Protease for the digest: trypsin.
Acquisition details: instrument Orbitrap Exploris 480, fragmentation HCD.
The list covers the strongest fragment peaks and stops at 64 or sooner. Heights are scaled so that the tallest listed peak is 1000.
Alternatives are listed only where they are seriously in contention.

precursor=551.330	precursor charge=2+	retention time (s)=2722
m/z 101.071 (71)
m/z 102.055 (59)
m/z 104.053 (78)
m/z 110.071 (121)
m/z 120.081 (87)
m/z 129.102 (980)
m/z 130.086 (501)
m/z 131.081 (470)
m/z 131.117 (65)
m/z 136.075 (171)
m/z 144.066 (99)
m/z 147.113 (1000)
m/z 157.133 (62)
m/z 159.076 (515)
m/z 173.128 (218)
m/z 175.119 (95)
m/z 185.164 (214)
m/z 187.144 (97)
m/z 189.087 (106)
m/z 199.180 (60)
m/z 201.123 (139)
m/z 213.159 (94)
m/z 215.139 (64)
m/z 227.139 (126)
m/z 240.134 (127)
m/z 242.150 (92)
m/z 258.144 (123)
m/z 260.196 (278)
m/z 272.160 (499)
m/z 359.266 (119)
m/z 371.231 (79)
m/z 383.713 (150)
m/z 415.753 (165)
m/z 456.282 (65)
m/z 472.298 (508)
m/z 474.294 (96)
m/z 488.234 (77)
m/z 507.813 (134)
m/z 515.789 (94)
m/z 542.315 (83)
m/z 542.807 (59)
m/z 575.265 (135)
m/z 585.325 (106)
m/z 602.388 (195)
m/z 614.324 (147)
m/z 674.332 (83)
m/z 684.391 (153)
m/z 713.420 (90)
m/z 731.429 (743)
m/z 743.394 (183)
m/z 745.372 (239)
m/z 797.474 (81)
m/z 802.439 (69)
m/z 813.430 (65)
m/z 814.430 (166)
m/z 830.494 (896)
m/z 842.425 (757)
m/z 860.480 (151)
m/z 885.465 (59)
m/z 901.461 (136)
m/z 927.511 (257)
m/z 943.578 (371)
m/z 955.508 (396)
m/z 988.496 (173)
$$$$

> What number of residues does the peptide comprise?
10 residues in total.

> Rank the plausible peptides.
SALVEKDVLK
Confidence in the match: near certain, 99%

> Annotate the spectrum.
102.055 (E immonium); 129.102 (y1-H2O+); 130.086 (y1-NH3+); 131.081 (a2+); 147.113 (y1+); 159.076 (b2+); 185.164 (int LV-CO); 213.159 (int LV); 260.196 (y2+); 272.160 (b3+); 359.266 (y3+); 371.231 (b4+); 415.753 (y7++); 456.282 (y4-H2O+); 472.298 (y8++); 474.294 (y4+); 507.813 (y9++); 602.388 (y5+); 713.420 (y6-H2O+); 731.429 (y6+); 743.394 (b7+); 830.494 (y7+); 943.578 (y8+)
Probable second peptide in the scan: ISGVAVSPDEK/2 at m/z 551.29, with 201.123 (b2+); 258.144 (b3+); 488.234 (y4+); 575.265 (y5+); 674.332 (y6+); 745.372 (y7+); 901.461 (y9+); 988.496 (y10+)